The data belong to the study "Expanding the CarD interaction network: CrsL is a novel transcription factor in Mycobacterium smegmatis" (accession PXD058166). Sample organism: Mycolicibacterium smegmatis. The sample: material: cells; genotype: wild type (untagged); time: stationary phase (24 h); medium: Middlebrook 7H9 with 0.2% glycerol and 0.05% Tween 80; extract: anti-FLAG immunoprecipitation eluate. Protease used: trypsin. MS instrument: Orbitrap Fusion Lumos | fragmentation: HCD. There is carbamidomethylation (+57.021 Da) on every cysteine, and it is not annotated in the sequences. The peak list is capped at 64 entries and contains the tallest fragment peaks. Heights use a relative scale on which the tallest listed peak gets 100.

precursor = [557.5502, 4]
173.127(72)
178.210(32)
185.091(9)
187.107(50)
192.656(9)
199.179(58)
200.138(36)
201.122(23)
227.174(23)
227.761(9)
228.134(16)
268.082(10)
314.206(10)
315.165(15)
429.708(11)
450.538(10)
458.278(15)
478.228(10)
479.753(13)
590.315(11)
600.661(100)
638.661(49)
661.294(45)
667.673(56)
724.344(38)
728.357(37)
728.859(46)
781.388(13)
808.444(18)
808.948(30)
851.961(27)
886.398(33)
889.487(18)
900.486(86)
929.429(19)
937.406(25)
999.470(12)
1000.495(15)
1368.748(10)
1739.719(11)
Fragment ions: 661.294 y6, 937.406 y8, 724.344 y13 2+, 638.661 y17 3+, 667.673 y18 3+, 227.174 b2, 314.206 b3, 200.138 y2-H2O, 201.122 y2-NH3, 199.179 a2
Proposed sequence: LLSPQKLPEGVKFEPADCAK 90%
Modified residues: only the fixed ones
Monoisotopic mass: 2226.1718 Da
Neutral mass: 2226.172 Da
Stretches of unproven order: P4-L7, P8-K12, F13-E14, P15-K20